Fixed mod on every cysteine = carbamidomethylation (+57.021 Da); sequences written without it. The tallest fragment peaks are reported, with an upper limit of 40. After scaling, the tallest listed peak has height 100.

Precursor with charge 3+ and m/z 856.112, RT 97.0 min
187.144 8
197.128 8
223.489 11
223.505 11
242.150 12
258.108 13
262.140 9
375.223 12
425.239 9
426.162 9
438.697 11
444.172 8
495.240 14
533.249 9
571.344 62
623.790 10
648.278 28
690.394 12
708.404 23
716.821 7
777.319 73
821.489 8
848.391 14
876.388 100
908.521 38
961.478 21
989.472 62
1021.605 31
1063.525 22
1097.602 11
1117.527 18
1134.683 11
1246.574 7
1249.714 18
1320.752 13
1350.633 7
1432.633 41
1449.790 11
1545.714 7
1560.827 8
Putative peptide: RASSMDEVLQEADIISLHPVLDK
Confidence: almost certain
Competing matches: none found
Calculated monoisotopic mass: 2565.3109 Da; Matched intensity: 90%; Organism: Cajanus cajan; Neutral mass: 2565.314 Da; Order not fixed by the main ion series: R1-M5, P19-V20, D22-K23
Fragment assignments: [(262.14, "y(2)"), (375.22, "y(3)"), (571.34, "y(5)"), (708.40, "y(6)"), (821.49, "y(7)"), (908.52, "y(8)"), (1021.61, "y(9)"), (1134.68, "y(10)"), (1249.71, "y(11)"), (1320.75, "y(12)"), (1449.79, "y(13)"), (533.25, "b(5)"), (648.28, "b(6)"), (777.32, "b(7)"), (876.39, "b(8)"), (438.70, "b(8)(2+)"), (989.47, "b(9)"), (495.24, "b(9)(2+)"), (1117.53, "b(10)"), (1246.57, "b(11)"), (623.79, "b(11)(2+)"), (1432.63, "b(13)"), (716.82, "b(13)(2+)"), (1545.71, "b(14)"), (690.39, "y(6)-H2O"), (1560.83, "y(14)-NH3"), (848.39, "a(8)"), (961.48, "a(9)"), (197.13, "internal PV"), (242.15, "internal LQ"), (258.11, "internal QE"), (425.24, "internal PVLD"), (444.17, "internal QEAD")]

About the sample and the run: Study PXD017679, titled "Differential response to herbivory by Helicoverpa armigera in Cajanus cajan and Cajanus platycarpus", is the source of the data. Biological source: Cajanus cajan. Conditions of this sample: material: leaf. Proteins were cut into peptides with trypsin. Which instrument? Q Exactive HF.